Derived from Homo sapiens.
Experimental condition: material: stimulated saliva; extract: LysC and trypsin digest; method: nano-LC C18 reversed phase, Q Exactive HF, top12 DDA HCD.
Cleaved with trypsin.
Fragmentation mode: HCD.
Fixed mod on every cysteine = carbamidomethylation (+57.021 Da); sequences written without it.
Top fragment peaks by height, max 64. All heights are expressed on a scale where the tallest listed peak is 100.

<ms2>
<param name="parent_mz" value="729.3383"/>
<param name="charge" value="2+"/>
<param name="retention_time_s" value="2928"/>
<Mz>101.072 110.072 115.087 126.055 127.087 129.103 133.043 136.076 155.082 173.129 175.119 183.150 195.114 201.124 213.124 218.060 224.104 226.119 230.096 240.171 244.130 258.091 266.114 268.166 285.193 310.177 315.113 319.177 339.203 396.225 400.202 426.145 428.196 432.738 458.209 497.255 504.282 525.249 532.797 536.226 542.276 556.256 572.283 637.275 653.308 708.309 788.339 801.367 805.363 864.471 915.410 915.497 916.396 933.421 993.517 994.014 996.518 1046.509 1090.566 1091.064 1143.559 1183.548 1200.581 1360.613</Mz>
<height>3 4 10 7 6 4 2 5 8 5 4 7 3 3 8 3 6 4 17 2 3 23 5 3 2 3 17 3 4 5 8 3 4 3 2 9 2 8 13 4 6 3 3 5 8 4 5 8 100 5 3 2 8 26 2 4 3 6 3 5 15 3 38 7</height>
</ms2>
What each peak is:
y7+	805.363
y11+	1200.581
y8+	933.421
b2+	258.091
b3+	315.113
a2+	230.096
y10+	1143.559
a5+	497.255
b6+	653.308
b5+	525.249
y8-NH3+	916.396
internal GP	155.082
y12+	1360.613
internal GP-CO	127.087
y9+	1046.509
y5+	637.275
internal GPIQ	396.225
y7-NH3+	788.339
y6+	708.309
y1+	175.119
internal PIQ	339.203
internal CGPI	428.196
internal QP	226.119
y4+	536.226
internal GPI	268.166
imm. Q	101.072
y10++	572.283
y11-NH3+	1183.548
internal CG	218.060
y8-H2O+	915.410
y8-H2O++	458.209
imm. C(cam)	133.043
Candidate sequences: {"PCGPIQPATCNSR": "99%"}
Modifications: only the fixed ones | Theoretical neutral mass: 1456.6551 Da | Share of listed intensity explained: 71% | Cleavages seen: 10 of 12 | Source protein: Mucin-5B (MUC5B, Q9HC84) | Position in protein: 5367-5379 | Organism: Homo sapiens | Neutral mass: 1456.662 Da | Residues the ladder does not order: C10-S12